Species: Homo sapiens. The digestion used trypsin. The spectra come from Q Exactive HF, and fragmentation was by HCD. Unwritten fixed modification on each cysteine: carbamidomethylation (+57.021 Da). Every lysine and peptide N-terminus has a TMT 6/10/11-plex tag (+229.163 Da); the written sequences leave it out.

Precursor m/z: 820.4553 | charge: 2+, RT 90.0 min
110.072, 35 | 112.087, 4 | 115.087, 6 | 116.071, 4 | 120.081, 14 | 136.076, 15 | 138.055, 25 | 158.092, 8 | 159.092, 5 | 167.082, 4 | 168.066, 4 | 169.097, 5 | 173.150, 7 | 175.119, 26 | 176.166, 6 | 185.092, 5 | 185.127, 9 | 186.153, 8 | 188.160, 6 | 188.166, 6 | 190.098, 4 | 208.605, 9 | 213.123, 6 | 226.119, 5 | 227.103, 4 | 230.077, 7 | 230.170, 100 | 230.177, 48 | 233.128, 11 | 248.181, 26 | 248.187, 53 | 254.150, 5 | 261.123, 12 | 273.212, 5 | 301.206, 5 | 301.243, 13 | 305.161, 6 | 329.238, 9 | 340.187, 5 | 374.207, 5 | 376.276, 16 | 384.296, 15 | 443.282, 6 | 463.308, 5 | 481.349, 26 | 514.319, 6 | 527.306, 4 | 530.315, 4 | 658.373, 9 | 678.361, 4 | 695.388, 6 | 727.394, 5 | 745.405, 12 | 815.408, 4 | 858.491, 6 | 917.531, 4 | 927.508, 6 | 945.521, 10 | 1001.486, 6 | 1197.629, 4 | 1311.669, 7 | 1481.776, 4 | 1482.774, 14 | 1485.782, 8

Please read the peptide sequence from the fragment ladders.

Precursor neutral mass is 1638.896 Da (m/z 820.4553, charge state 2+).

Beginning at water plus a proton (19.018), read the y ions from the C-terminus:
y1 175.119: +156.101 = R
y(n) 695.388: +520.269 = a gap of unknown composition
y(n) 1197.629: +502.241 = a gap of unknown composition
y(n) 1311.669: +114.040 = N
Last y ion to whole peptide (MH+): 328.23 = V with the terminal +229.16

b series, reading in from the N-terminus, initial value a proton (1.007):
b1 329.238: +328.231 = V with the terminal +229.16
b2 443.282: +114.044 = N
b3 530.315: +87.033 = S
b4 658.373: +128.058 = Q
b5 745.405: +87.032 = S
b6 858.491: +113.086 = L/I
b7 945.521: +87.030 = S

Partial sequence: VNSQSLS[520.269]R. Mass does not tell L from I, so L stands for either.

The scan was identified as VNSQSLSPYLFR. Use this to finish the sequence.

520.269: PYLF, 520.269 by calculation
Total: 1638.893 Da calculated, 1638.896 Da from the precursor.

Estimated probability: 99%
Peak labels: 112.087 -> imm. R-NH3, 120.081 -> imm. F, 136.076 -> imm. Y, 158.092 -> y1-NH3, 175.119 -> y1, 230.170 -> intact tag, 301.243 -> a1, 305.161 -> y2-NH3, 329.238 -> b1, 374.207 -> int(PYL), 443.282 -> b2, 530.315 -> b3, 658.373 -> b4, 678.361 -> y5-NH3, 695.388 -> y5, 727.394 -> b5-H2O, 745.405 -> b5, 858.491 -> b6, 917.531 -> a7, 927.508 -> b7-H2O, 945.521 -> b7, 1197.629 -> y10, 1311.669 -> y11